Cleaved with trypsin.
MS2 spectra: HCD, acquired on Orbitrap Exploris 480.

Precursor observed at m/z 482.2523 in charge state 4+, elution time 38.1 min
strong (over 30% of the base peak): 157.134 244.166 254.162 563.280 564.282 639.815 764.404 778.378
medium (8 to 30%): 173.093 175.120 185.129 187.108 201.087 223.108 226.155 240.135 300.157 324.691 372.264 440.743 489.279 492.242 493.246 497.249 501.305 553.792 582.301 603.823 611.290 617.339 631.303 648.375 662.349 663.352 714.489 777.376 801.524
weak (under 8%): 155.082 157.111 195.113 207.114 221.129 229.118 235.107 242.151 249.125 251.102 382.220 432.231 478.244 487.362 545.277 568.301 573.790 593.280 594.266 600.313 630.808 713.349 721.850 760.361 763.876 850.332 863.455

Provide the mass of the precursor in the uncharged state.
That works out to 1924.980 Da: (m/z − 1.00728) × 4.

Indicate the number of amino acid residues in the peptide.
Peptide length = 16 residues.

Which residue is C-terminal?
Residue: lysine (K).

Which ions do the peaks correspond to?
ion	m/z
y(2)-H2O	226.155
y(4)-H2O 2+	242.151
y(2)	244.166
b(4) 2+	249.125
b(2)	254.162
y(5) 2+	324.691
y(3)	372.264
b(3)	382.220
b(7)-NH3 2+	432.231
b(7) 2+	440.743
b(4)	497.249
y(4)	501.305
b(9)-NH3 2+	545.277
b(9) 2+	553.792
b(10)-NH3 2+	573.790
b(10) 2+	582.301
b(5)-H2O	593.280
b(5)-NH3	594.266
b(5)	611.290
b(11)-H2O 2+	630.808
b(11)-NH3 2+	631.303
b(11) 2+	639.815
y(5)	648.375
b(12) 2+	713.349
b(7)-NH3	863.455

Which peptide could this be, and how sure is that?
RPQDNLRPEGDFEKPK - firm, 99%
Looks chimeric with: ALDVATSER, 2+, precursor 481.25. Ions: y(1) 175.120, b(2) 185.129, b(3) 300.157, y(4) 492.242, y(5) 563.280, y(6) 662.349, y(7) 777.376